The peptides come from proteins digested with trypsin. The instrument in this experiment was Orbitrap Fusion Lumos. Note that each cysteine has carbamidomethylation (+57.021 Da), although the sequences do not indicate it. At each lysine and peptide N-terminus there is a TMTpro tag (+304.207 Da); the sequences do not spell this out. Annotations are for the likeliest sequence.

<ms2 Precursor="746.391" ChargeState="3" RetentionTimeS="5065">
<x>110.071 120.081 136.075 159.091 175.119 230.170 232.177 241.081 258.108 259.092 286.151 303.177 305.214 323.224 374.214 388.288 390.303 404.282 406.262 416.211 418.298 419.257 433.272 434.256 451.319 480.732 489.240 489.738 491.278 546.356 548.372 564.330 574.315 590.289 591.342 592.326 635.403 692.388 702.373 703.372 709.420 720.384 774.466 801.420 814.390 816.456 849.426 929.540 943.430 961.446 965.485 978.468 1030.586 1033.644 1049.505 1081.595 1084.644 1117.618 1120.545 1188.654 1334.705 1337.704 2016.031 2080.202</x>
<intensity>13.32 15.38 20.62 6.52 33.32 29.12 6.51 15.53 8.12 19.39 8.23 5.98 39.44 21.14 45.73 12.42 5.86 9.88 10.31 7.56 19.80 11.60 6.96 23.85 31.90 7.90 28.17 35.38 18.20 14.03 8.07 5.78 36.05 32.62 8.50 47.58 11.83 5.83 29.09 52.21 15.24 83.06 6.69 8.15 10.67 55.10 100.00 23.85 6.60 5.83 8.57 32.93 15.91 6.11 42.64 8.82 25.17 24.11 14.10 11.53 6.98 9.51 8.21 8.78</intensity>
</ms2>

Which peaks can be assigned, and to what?
849.43 [b5] | 720.38 [b4] | 816.46 [y7] | 703.37 [y6] | 592.33 [b3] | 374.21 [y3] | 1049.51 [b7] | 305.21 [whole tag] | 574.32 [b3-H2O] | 175.12 [y1] | 978.47 [b6] | 590.29 [y5] | 702.37 [b4-H2O] | 489.24 [y4] | 1117.62 [y10] | 434.26 [b1] | 929.54 [y8] | 259.09 [internal EE] | 491.28 [b2] | 1030.59 [y9] | 241.08 [internal EE-H2O] | 1120.55 [b8] | 1188.65 [y11] | 406.26 [a1] | 286.15 [y2-NH3] | 258.11 [internal QE] | 303.18 [y2] | 961.45 [b6-NH3] | 692.39 [a4] | 564.33 [a3]

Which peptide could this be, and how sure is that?
EGTQEEAASTLLLTDAQR
Reliability: 99%
Not ruled out: none in contention